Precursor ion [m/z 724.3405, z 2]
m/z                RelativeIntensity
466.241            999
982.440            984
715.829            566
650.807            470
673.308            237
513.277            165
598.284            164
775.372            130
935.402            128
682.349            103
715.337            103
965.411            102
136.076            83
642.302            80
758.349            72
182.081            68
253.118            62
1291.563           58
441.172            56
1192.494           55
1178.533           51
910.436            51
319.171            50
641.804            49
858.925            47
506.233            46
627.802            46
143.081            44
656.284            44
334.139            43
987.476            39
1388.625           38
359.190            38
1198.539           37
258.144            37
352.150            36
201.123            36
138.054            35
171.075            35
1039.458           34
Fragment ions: 253.12 y(2); 466.24 y(4); 775.37 y(7); 935.40 y(8); 1192.49 y(10); 1291.56 y(11); 513.28 b(4); 673.31 b(5); 982.44 b(8); 1039.46 b(9); 598.28 b(10)^2; 641.80 b(11)^2; 758.35 y(7)-NH3; 656.28 b(5)-NH3; 965.41 b(8)-NH3; 1178.53 b(10)-NH3; 715.34 prec-H2O^2; 715.83 prec-NH3^2
Top hit: RVQEC[+57.0215]PPDGRSF
Probability correct: 99%
Could also be: none in contention
PTMs: carbamidomethylation on C5
Formula: C60H94N20O20S
Calculated monoisotopic mass: 1446.6674 Da
Precursor mass error: -0.7 ppm
Bond coverage: 8 of 11
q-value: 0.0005
Precursor neutral mass: 1446.666 Da
Specificity: one end was not made by the enzyme

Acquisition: The analysed material came from Mus musculus. The sample: strain: HEK293T (expression host); material: purified recombinant ADAMTSL2-Myc-6xHis protein. Protease: chymotrypsin. For these measurements the instrument was Q Exactive and fragmentation was done by HCD.